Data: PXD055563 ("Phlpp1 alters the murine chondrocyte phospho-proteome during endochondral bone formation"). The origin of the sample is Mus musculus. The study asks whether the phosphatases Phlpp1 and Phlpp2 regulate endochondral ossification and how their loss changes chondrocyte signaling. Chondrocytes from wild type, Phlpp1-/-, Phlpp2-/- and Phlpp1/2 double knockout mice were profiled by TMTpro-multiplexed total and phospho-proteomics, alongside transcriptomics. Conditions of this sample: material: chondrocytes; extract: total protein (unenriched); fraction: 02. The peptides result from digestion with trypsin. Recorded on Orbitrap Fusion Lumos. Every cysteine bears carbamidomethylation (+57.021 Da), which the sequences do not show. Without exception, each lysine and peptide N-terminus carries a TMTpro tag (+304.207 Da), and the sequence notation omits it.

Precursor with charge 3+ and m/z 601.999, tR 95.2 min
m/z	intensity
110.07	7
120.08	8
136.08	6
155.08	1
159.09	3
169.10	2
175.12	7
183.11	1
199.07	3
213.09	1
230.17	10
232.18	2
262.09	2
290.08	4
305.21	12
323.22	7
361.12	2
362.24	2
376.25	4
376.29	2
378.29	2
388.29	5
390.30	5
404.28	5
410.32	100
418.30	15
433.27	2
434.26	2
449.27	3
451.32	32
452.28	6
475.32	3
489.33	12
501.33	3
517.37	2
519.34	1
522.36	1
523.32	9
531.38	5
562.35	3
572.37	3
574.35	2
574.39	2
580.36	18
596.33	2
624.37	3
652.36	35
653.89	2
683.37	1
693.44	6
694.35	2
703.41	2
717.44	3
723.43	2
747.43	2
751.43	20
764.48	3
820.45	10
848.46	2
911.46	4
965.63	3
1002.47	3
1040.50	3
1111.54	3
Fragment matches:
451.32 → y1
580.36 → y2
693.44 → y3
764.48 → y4
452.28 → b1
523.32 → b2
652.36 → b3
751.43 → b4
911.46 → b5
1040.50 → b6
1111.54 → b7
562.35 → y2-H2O
624.37 → a3
723.43 → a4
361.12 → int(CEA)
120.08 → imm. F
305.21 → intact tag
Assignment: FAEVCEALEK
Est. probability: 0.99
Close rivals: nothing close
PTMs: only the fixed ones | Matched intensity: 38% | Cleavages seen: 9 of 9 | From protein: Prolyl 3-hydroxylase OGFOD1 (Ogfod1, Q3U0K8) | Protein positions: 304-313 | Species: Mus musculus | Measured neutral mass: 1802.975 Da | Order taken from the database: none